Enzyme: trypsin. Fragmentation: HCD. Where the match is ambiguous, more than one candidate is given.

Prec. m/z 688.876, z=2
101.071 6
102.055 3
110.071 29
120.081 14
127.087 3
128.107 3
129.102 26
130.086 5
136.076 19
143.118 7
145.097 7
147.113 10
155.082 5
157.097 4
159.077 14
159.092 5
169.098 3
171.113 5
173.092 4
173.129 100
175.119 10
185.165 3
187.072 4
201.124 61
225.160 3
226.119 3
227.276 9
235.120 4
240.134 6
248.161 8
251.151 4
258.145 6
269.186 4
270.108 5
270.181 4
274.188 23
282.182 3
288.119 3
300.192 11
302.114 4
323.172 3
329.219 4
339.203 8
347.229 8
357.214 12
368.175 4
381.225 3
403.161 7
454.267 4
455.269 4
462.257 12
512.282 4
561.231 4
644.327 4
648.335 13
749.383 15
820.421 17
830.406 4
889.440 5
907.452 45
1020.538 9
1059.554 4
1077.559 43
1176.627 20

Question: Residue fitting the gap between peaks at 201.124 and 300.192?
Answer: The two peaks differ by 99.068; this matches valine (V), residue mass 99.068.

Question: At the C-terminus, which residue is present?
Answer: Lysine (K).

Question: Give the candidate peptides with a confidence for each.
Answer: {"SIVGLSATWDVTK": "99%"}

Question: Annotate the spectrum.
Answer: a2 at 173.129 | b2 at 201.124 | y8 at 907.452 | y10 at 1077.559 | y1-H2O at 129.102 | y11 at 1176.627 | y7 at 820.421 | y6 at 749.383 | internal SA at 159.077 | y5 at 648.335 | y4 at 462.257 | b4 at 357.214 | b3 at 300.192 | y1 at 147.113 | y9 at 1020.538 | y2 at 248.161 | b4-H2O at 339.203 | y3 at 347.229 | internal TWD at 403.161 | internal GL-CO at 143.118 | internal AT-CO at 145.097 | internal GLS-H2O at 240.134 | internal GLS at 258.145 | y1-NH3 at 130.086 | immonium W at 159.092 | y8-H2O at 889.440 | internal GL at 171.113 | internal AT-H2O at 155.082 | internal IVG at 270.181 | internal AT at 173.092 | internal VG at 157.097 | y10-H2O at 1059.554 | internal WD at 302.114 | y3-H2O at 329.219 | b3-H2O at 282.182